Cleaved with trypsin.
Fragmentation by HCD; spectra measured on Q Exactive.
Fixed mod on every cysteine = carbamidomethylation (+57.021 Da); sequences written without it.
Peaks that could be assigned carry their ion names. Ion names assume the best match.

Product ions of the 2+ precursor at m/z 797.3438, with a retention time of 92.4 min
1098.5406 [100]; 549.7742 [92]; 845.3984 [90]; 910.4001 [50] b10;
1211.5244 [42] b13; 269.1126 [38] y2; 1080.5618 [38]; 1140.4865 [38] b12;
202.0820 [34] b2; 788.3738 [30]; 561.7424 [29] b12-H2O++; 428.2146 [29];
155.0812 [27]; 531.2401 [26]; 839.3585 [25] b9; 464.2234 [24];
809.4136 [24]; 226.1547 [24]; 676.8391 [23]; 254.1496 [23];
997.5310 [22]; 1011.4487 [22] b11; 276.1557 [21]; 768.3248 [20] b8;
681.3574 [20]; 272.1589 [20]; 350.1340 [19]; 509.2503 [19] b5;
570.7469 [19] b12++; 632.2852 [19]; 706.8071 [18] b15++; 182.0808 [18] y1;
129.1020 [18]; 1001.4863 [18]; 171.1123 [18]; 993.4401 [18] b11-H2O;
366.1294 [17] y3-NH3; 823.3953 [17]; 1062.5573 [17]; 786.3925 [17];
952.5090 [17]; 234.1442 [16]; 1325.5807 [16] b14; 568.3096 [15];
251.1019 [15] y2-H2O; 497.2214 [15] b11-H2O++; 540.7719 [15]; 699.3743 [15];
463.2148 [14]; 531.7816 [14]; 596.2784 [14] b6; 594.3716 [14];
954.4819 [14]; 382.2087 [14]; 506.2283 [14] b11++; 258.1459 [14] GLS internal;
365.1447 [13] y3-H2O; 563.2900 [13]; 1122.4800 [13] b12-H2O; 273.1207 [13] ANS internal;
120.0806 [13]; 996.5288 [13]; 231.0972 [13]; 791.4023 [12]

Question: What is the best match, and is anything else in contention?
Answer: SNHGLSGDAATEANSY, almost certain

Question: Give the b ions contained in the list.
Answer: b2, b5, b6, b8, b9, b10, b11, b12, b13, b14 and b15.

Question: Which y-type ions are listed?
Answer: y1 and y2.